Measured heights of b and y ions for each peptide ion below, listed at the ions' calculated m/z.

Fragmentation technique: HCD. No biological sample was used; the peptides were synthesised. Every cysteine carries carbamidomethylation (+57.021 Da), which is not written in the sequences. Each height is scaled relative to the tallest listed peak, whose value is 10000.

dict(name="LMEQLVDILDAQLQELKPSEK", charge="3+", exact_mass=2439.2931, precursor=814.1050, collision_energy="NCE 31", mzs=np.array([147.113, 245.132, 276.155, 374.174, 460.240, 502.233, 588.335, 615.317, 635.854, 749.909, 806.451, 830.462, 863.965, 913.499, 942.496, 958.520, 970.041, 1034.070, 1071.604, 1098.592, 1199.663, 1270.700, 1385.727, 1498.811]), intensities=np.array([3213, 5010, 1119, 1505, 10000, 2069, 2976, 1299, 1418, 3589, 2484, 2202, 8774, 7930, 1231, 1746, 5063, 2859, 2534, 4583, 1740, 1544, 2683, 2399]), ann=["y1", "b2", "y2", "b3", "y4", "b4", "y5", "b5", "y11^2+", "y13^2+", "y14^2+", "y7", "y15^2+", "y16^2+", "b8", "y8", "y17^2+", "y18^2+", "y9", "y19^2+", "y10", "y11", "y12", "y13"])

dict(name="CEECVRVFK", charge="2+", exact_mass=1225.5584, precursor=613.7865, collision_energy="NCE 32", mzs=np.array([147.113, 290.081, 294.181, 549.351, 808.450, 834.323, 933.392, 937.492, 1066.535]), intensities=np.array([10000, 2177, 2374, 1451, 3435, 2074, 2693, 6289, 1759]), ann=["y1", "b2", "y2", "y4", "y6", "b6", "b7", "y7", "y8"])

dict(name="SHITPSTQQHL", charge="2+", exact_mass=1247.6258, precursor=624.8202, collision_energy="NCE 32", mzs=np.array([132.102, 225.098, 269.161, 338.182, 397.219, 405.709, 439.230, 536.283, 559.273, 581.304, 623.315, 626.326, 713.358, 724.362, 810.410, 852.421, 911.458, 980.480, 1024.542]), intensities=np.array([25, 10000, 1404, 4036, 331, 76, 1627, 65, 348, 453, 83, 381, 476, 85, 4407, 193, 3442, 662, 2142]), ann=["y1", "b2", "y2", "b3", "y3", "y7^2+", "b4", "b5", "b10^2+", "y10^2+", "b6", "y5", "y6", "b7", "y7", "b8", "y8", "b9", "y9"])

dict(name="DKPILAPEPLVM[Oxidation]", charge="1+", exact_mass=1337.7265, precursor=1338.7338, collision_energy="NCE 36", mzs=np.array([166.053, 244.129, 265.122, 341.182, 378.206, 454.266, 475.258, 567.350, 604.301, 638.387, 701.354, 735.440, 772.391, 864.483, 885.475]), intensities=np.array([529, 586, 2334, 376, 239, 679, 10000, 943, 341, 3015, 3391, 245, 833, 1220, 141]), ann=["y1", "b2", "y2", "b3", "y3", "b4", "y4", "b5", "y5", "b6", "y6", "b7", "y7", "b8", "y8"])

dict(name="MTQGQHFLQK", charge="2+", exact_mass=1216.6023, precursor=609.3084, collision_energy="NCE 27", mzs=np.array([147.113, 233.095, 275.171, 388.255, 493.264, 535.324, 543.788, 672.383, 683.293, 830.361, 857.463, 943.445, 985.521, 1071.504]), intensities=np.array([3323, 2695, 1643, 1797, 4387, 1399, 10000, 3123, 1274, 2013, 7075, 3870, 4263, 2927]), ann=["y1", "b2", "y2", "y3", "y8^2+", "y4", "y9^2+", "y5", "b6", "b7", "y7", "b8", "y8", "b9"])

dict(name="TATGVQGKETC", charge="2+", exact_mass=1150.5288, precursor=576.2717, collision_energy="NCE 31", mzs=np.array([173.092, 179.048, 274.140, 280.096, 331.161, 361.661, 409.139, 411.195, 430.230, 436.727, 439.705, 487.251, 490.229, 525.748, 537.234, 594.255, 615.310, 722.314, 743.405, 821.382, 872.447, 878.404, 973.495, 979.451, 1050.488]), intensities=np.array([7446, 8354, 1980, 3020, 1733, 809, 338, 1052, 1802, 56, 86, 95, 2854, 173, 1550, 10000, 72, 6792, 294, 2122, 1300, 5522, 1272, 4529, 235]), ann=["b2", "y1", "b3", "y2", "b4", "y6^2+", "y3", "y7^2+", "b5", "b9^2+", "y8^2+", "b10^2+", "y9^2+", "y10^2+", "y4", "y5", "b7", "y6", "b8", "y7", "b9", "y8", "b10", "y9", "y10"])

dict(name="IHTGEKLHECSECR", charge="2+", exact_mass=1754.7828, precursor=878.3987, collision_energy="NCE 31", mzs=np.array([175.119, 251.150, 335.150, 352.198, 464.192, 489.182, 538.262, 551.224, 609.771, 666.357, 702.803, 711.255, 753.327, 779.441, 821.857, 840.297, 916.500, 977.356, 1045.542, 1090.440, 1218.535, 1347.578, 1404.599, 1421.648, 1505.647]), intensities=np.array([1039, 8945, 3489, 2783, 476, 327, 1655, 710, 370, 2129, 1259, 2800, 10000, 1619, 7246, 2932, 1436, 6963, 845, 4546, 2240, 490, 4031, 785, 5122]), ann=["y1", "b2", "y2", "b3", "y3", "y7^2+", "b5", "y4", "y9^2+", "b6", "y11^2+", "y5", "y12^2+", "b7", "y13^2+", "y6", "b8", "y7", "b9", "y8", "y9", "y10", "y11", "b12", "y12"])

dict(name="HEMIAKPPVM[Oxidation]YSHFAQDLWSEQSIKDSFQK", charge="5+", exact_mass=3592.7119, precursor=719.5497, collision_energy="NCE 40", mzs=np.array([147.113, 267.109, 275.171, 398.149, 404.213, 422.240, 509.272, 511.233, 513.248, 562.271, 582.270, 624.299, 648.825, 666.978, 700.839, 710.365, 752.394, 769.368, 815.389, 865.478, 952.510, 1080.568, 1296.643]), intensities=np.array([4541, 10000, 1074, 4646, 1219, 942, 2362, 3162, 844, 633, 2101, 2272, 454, 1886, 649, 1342, 2346, 1328, 547, 551, 1284, 614, 973]), ann=["y1", "b2", "y2", "b3", "b7^2+", "y3", "y4", "b4", "b13^3+", "b14^3+", "b5", "y5", "y11^2+", "b17^3+", "b12^2+", "b6", "y6", "b13^2+", "y20^3+", "y7", "y8", "y9", "y11"])

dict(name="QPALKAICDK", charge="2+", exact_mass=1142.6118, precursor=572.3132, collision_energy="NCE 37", mzs=np.array([147.113, 226.119, 262.140, 297.156, 367.697, 410.240, 422.170, 424.239, 459.758, 499.260, 508.284, 535.254, 606.292, 734.387, 847.471, 918.508, 997.514, 1015.560]), intensities=np.array([6953, 2268, 7280, 589, 833, 626, 10000, 714, 617, 955, 1137, 3711, 9048, 6211, 1394, 3516, 675, 228]), ann=["y1", "b2", "y2", "b3", "y6^2+", "b4", "y3", "y7^2+", "y8^2+", "b9^2+", "y9^2+", "y4", "y5", "y6", "y7", "y8", "b9", "y9"])

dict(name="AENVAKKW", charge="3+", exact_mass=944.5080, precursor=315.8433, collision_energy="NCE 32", mzs=np.array([201.087, 205.097, 315.130, 316.200, 333.192, 373.221, 461.287, 532.324, 631.393]), intensities=np.array([1211, 2175, 570, 732, 10000, 812, 2756, 4885, 875]), ann=["b2", "y1", "b3", "y5^2+", "y2", "y6^2+", "y3", "y4", "y5"])

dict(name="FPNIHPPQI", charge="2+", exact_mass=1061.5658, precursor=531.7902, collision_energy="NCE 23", mzs=np.array([132.102, 245.128, 260.160, 357.213, 359.171, 409.730, 454.266, 458.256, 466.243, 472.255, 591.325, 609.314, 704.409, 706.367, 803.420, 818.452, 915.505, 931.478]), intensities=np.array([458, 1048, 211, 640, 377, 322, 8687, 10000, 4844, 437, 938, 5518, 374, 291, 278, 2615, 1390, 585]), ann=["y1", "b2", "y2", "y3", "b3", "y7^2+", "y4", "y8^2+", "b8^2+", "b4", "y5", "b5", "y6", "b6", "b7", "y7", "y8", "b8"])

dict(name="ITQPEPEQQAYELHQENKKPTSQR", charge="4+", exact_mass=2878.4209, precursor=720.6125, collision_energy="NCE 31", mzs=np.array([175.119, 215.139, 294.659, 343.198, 358.706, 390.210, 440.250, 451.573, 479.775, 489.267, 491.257, 544.296, 569.293, 586.636, 588.310, 608.326, 610.315, 676.855, 695.687, 716.405, 733.397, 738.701, 771.052, 797.918, 814.067, 844.500, 846.417, 879.450, 914.969, 923.447, 978.998, 1043.027, 1087.585, 1107.549, 1156.075, 1215.644, 1220.596, 1269.123, 1352.703]), intensities=np.array([504, 900, 460, 443, 308, 195, 148, 298, 297, 188, 254, 198, 241, 216, 6685, 842, 331, 1888, 320, 1270, 1683, 297, 10000, 1356, 102, 317, 3271, 2859, 3093, 159, 1520, 1302, 484, 731, 4209, 553, 206, 363, 403]), ann=["y1", "b2", "y5^2+", "b3", "y6^2+", "y3", "b4", "y11^3+", "y8^2+", "y12^3+", "y4", "y9^2+", "b5", "y14^3+", "y5", "y10^2+", "y15^3+", "y11^2+", "y17^3+", "y6", "y12^2+", "y18^3+", "y19^3+", "y13^2+", "y20^3+", "y7", "y21^3+", "y14^2+", "y15^2+", "b8", "y16^2+", "y17^2+", "y9", "y18^2+", "y19^2+", "y10", "y20^2+", "y21^2+", "y11"])

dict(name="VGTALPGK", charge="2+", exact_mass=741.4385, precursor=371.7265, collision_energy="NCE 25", mzs=np.array([147.113, 157.097, 204.134, 207.639, 243.158, 258.145, 293.682, 301.187, 322.192, 329.182, 414.271, 442.266, 485.308, 539.319, 586.356, 596.340, 643.377]), intensities=np.array([481, 2964, 574, 50, 125, 657, 1526, 10000, 62, 207, 2214, 101, 1621, 7, 2207, 37, 5410]), ann=["y1", "b2", "y2", "y4^2+", "y5^2+", "b3", "y6^2+", "y3", "y7^2+", "b4", "y4", "b5", "y5", "b6", "y6", "b7", "y7"])